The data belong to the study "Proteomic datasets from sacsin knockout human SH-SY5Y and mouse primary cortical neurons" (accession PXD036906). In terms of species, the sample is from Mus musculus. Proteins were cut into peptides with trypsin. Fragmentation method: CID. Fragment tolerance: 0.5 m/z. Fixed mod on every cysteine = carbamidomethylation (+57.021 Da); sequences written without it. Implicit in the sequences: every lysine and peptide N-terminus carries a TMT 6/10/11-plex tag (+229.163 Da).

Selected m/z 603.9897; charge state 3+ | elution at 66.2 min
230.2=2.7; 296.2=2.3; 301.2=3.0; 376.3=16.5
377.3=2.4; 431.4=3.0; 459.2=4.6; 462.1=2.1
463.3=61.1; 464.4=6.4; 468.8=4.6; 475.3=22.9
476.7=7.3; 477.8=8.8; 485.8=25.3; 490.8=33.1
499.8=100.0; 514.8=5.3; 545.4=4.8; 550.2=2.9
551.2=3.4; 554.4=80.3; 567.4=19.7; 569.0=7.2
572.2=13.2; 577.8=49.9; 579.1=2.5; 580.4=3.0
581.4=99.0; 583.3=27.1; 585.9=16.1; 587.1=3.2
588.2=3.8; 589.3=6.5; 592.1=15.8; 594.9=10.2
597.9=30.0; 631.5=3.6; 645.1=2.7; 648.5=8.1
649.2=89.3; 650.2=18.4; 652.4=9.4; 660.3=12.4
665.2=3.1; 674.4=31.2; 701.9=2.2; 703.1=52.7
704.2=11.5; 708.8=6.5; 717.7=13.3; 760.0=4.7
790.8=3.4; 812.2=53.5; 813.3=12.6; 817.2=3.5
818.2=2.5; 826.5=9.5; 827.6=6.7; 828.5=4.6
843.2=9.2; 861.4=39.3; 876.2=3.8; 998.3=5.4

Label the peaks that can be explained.
376.3 -> y1 +K, 463.3 -> y2 +S, 649.2 -> y3 +W, 812.2 -> y4 +Y, 475.3 -> y5 2+ +H, 554.4 -> y7 2+ +GT, 588.2 -> b4, 703.1 -> b5 +D, 861.4 -> b7 +GT, 431.4 -> b7 2+, 499.8 -> b8 2+ +H, 581.4 -> b9 2+ +Y, 674.4 -> b10 2+ +W, 717.7 -> b11 2+ +S, 490.8 -> b8-H2O 2+, 572.2 -> b9-H2O 2+, 459.2 -> a3, 597.9 -> prec-H2O 3+, 377.3 -> y1 M+1, 464.4 -> y2 M+1, 650.2 -> y3 M+1, 704.2 -> b5 M+1, 813.3 -> y4 M+1

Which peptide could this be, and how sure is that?
SLGTDGTHYWSK
Confidence: 99%

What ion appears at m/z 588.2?
The identity of the m/z 588.2 peak is b4: the first 4 residues (SLGT), charge 1+.

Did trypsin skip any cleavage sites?
None were missed.

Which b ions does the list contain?
b4, b5, b7, b8, b9, b10 and b11.